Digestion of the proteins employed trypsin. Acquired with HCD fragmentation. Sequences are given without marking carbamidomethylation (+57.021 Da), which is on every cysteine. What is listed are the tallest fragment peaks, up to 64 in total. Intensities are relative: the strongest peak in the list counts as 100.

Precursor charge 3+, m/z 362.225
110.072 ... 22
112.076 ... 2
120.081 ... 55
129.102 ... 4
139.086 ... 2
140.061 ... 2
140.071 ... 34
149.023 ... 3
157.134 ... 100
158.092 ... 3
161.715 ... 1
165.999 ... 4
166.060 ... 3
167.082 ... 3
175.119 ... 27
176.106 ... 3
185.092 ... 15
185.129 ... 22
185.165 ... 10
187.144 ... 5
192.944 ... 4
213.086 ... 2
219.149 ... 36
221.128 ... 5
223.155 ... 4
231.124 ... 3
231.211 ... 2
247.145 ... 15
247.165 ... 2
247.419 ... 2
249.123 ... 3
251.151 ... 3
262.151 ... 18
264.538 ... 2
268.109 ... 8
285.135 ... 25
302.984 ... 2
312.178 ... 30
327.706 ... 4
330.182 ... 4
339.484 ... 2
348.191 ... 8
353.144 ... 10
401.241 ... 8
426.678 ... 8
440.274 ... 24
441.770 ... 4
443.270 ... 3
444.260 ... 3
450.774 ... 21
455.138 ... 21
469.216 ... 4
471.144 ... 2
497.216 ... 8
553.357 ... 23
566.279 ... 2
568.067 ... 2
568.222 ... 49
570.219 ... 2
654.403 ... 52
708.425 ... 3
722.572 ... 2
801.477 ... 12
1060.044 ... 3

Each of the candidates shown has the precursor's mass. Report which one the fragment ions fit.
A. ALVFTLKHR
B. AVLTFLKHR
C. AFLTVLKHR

ALVFTLKHR, labeled A.

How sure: 0.99
Identified fragments:
| m/z | ion |
|---|---|
| 110.072 | immonium H |
| 120.081 | immonium F |
| 157.134 | a_2 |
| 158.092 | y_1-17 |
| 175.119 | y_1 |
| 185.129 | b_2 |
| 219.149 | internal VF-28 |
| 221.128 | internal FT-28 |
| 247.145 | internal VF |
| 249.123 | internal FT |
| 312.178 | y_2 |
| 327.706 | y_5^2+ |
| 330.182 | internal VFT-18 |
| 348.191 | internal VFT |
| 401.241 | y_6^2+ |
| 440.274 | y_3 |
| 441.770 | y_7-18^2+ |
| 450.774 | y_7^2+ |
| 553.357 | y_4 |
| 654.403 | y_5 |
| 801.477 | y_6 |